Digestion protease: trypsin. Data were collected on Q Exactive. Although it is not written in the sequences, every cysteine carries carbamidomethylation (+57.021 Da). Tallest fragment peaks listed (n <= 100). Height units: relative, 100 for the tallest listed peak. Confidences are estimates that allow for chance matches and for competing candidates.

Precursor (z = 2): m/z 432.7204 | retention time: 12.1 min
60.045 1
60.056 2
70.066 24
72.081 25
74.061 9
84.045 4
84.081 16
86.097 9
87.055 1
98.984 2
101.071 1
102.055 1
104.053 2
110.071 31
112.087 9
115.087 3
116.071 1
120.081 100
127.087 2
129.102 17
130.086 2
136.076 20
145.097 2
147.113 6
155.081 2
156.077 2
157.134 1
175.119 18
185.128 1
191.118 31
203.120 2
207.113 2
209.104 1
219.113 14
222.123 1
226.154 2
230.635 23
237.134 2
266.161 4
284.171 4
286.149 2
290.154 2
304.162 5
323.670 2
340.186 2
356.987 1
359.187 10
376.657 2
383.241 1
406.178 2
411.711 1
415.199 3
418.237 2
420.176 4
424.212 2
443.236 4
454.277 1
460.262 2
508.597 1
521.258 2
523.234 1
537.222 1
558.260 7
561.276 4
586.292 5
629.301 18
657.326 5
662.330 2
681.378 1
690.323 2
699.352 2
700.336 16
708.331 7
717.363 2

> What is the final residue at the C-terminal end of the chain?
R, that is, arginine.

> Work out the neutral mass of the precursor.
(m/z − 1.00728) × 2 = 863.426 Da.

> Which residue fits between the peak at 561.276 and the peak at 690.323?
The residue matching the gap of 129.047 is glutamate (E), residue mass 129.043.

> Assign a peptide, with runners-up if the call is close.
FAADRER
Confidence in the match: very strong

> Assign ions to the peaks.
120.081 (Imm-F), 191.118 (a2), 629.301 (y5-NH3), 175.119 (y1), 700.336 (y6-NH3), 219.113 (b2), 359.187 (y6^2), 112.087 (Imm-R-NH3), 558.260 (y4-NH3), 304.162 (y2), 84.045 (Imm-E-H2O), 561.276 (b5), 443.236 (y3-NH3), 662.330 (a6), 424.212 (p-NH3^2), 323.670 (y5^2), 460.262 (y3), 690.323 (b6), 286.149 (y2-H2O), 290.154 (b3), 699.352 (y6-H2O), 717.363 (y6), 102.055 (Imm-E)